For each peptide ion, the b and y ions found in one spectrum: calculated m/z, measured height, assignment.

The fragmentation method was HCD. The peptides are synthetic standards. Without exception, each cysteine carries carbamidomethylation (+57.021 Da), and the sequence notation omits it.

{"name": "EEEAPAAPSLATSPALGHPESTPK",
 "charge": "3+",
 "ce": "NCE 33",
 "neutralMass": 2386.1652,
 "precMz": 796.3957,
 "data": [[147.113, 30, "y(1)"], [244.166, 52, "y(2)"], [259.092, 35, "b(2)"], [388.135, 38, "b(3)"], [432.245, 4, "y(4)"], [459.172, 9, "b(4)"], [567.301, 12, "y(11)²⁺"], [610.817, 7, "y(12)²⁺"], [627.262, 5, "b(6)"], [658.341, 65, "y(6)"], [661.341, 4, "y(13)²⁺"], [696.859, 7, "y(14)²⁺"], [698.299, 14, "b(7)"], [795.400, 7, "y(7)"], [845.444, 56, "y(17)²⁺"], [852.421, 32, "y(8)"], [880.963, 16, "y(18)²⁺"], [965.007, 39, "y(20)²⁺"], [965.505, 55, "y(9)"], [1036.542, 9, "y(10)"], [1133.595, 100, "y(11)"], [1220.627, 47, "y(12)"], [1321.675, 45, "y(13)"], [1392.712, 27, "y(14)"], [1689.881, 12, "y(17)"]]}

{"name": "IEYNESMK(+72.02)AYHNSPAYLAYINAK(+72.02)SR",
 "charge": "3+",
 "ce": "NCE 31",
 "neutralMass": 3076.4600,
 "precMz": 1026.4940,
 "data": [[175.119, 25, "y(1)"], [243.134, 75, "b(2)"], [262.151, 22, "y(2)"], [324.177, 2, "y(5)²⁺"], [380.719, 2, "y(6)²⁺"], [406.197, 10, "b(3)"], [462.267, 29, "y(3)"], [520.240, 4, "b(4)"], [533.304, 16, "y(4)"], [647.347, 47, "y(5)"], [649.283, 12, "b(5)"], [719.888, 4, "y(12)²⁺"], [736.315, 7, "b(6)"], [760.431, 59, "y(6)"], [820.357, 3, "b(13)²⁺"], [867.355, 4, "b(7)"], [868.883, 3, "b(14)²⁺"], [888.955, 4, "y(15)²⁺"], [904.401, 15, "b(15)²⁺"], [923.495, 100, "y(7)"], [970.487, 14, "y(16)²⁺"], [985.933, 8, "b(16)²⁺"], [994.532, 85, "y(8)"], [1006.005, 23, "y(17)²⁺"], [1067.471, 1, "b(8)"], [1106.063, 13, "y(18)²⁺"], [1107.616, 42, "y(9)"], [1138.509, 1, "b(9)"], [1159.525, 13, "b(19)²⁺"], [1171.583, 9, "y(19)²⁺"], [1215.099, 20, "y(20)²⁺"], [1270.679, 9, "y(10)"], [1279.621, 5, "y(21)²⁺"], [1301.572, 4, "b(10)"], [1336.642, 19, "y(22)²⁺"], [1341.716, 5, "y(11)"], [1418.174, 14, "y(23)²⁺"], [1438.769, 13, "y(12)"], [1452.181, 7, "b(24)²⁺"], [1525.801, 6, "y(13)"], [1639.706, 1, "b(13)"], [1639.844, 4, "y(14)"]]}

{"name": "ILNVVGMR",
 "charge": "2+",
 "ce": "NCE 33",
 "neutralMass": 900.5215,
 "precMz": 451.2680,
 "data": [[175.119, 31, "y(1)"], [227.175, 15, "b(2)"], [306.159, 2, "y(2)"], [341.218, 10, "b(3)"], [363.181, 17, "y(3)"], [462.249, 37, "y(4)"], [539.355, 5, "b(5)"], [561.318, 24, "y(5)"], [675.361, 100, "y(6)"], [788.445, 30, "y(7)"]]}

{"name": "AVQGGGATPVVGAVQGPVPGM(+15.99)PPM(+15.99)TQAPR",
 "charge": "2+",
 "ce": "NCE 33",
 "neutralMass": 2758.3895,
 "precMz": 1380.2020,
 "data": [[175.119, 15, "y(1)"], [272.172, 34, "y(2)"], [343.209, 16, "y(3)"], [356.193, 7, "b(4)"], [413.214, 14, "b(5)"], [470.236, 11, "b(6)"], [471.267, 20, "y(4)"], [541.273, 19, "b(7)"], [572.315, 14, "y(5)"], [642.321, 40, "b(8)"], [838.442, 9, "b(10)"], [913.456, 100, "y(8)"], [937.510, 11, "b(11)"], [1214.566, 70, "y(11)"], [1595.767, 12, "y(15)"]]}

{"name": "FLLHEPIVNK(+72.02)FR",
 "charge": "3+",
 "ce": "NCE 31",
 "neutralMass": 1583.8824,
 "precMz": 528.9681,
 "data": [[175.119, 71, "y(1)"], [261.160, 19, "b(2)"], [261.655, 2, "y(3)²⁺"], [318.677, 7, "y(4)²⁺"], [320.676, 3, "b(5)²⁺"], [322.187, 26, "y(2)"], [368.211, 5, "y(5)²⁺"], [369.203, 20, "b(6)²⁺"], [374.244, 1, "b(3)"], [473.279, 14, "y(7)²⁺"], [475.279, 2, "b(8)²⁺"], [511.303, 52, "b(4)"], [522.303, 28, "y(3)"], [532.300, 20, "b(9)²⁺"], [606.330, 7, "y(9)²⁺"], [632.358, 10, "b(10)²⁺"], [636.346, 100, "y(4)"], [640.345, 35, "b(5)"], [662.872, 1, "y(10)²⁺"], [705.893, 3, "b(11)²⁺"], [735.415, 52, "y(5)"], [737.398, 25, "b(6)"], [848.499, 1, "y(6)"], [850.482, 29, "b(7)"], [945.552, 12, "y(7)"], [949.551, 2, "b(8)"], [1063.594, 5, "b(9)"], [1074.594, 7, "y(8)"], [1211.653, 1, "y(9)"]]}

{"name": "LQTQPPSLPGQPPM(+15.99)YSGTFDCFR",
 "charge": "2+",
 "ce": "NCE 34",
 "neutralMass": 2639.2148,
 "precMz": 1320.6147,
 "data": [[175.119, 35, "y(1)"], [242.150, 100, "b(2)"], [343.198, 29, "b(3)"], [865.478, 26, "b(8)"]]}